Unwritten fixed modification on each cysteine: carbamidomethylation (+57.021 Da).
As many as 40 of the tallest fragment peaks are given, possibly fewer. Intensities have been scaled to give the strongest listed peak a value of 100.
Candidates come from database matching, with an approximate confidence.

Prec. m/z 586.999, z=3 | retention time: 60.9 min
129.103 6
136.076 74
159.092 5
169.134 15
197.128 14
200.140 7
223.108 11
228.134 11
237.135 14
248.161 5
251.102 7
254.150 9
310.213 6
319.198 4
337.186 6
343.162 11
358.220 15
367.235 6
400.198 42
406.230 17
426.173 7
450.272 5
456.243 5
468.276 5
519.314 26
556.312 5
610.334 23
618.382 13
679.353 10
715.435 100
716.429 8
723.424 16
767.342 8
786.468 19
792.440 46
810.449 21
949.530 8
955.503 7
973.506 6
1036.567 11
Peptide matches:
* VHYPLISYAPVISATK - 0.99
PTMs: none
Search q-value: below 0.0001
Protein: Tubulin alpha chain (SMACR_04628, A0A8S9A4Y9)
Protein positions: 266-281
Organism: Sordaria macrospora
Observed mass: 1757.975 Da
Ion assignments:
129.10: y1-H2O
136.08: immonium Y
169.13: internal PV-CO
197.13: internal PV
223.11: internal SY-CO
237.14: b2
248.16: y2
251.10: internal SY
310.21: internal PVI
319.20: y3
358.22: y7++
400.20: b3
406.23: y4
519.31: y5
610.33: b5
618.38: y6
715.44: y7
723.42: b6
786.47: y8
792.44: b7-H2O
810.45: b7
949.53: y9
955.50: b8-H2O
973.51: b8
1036.57: y10

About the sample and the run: Organism(s): Sordaria macrospora. The peptides come from proteins digested with trypsin.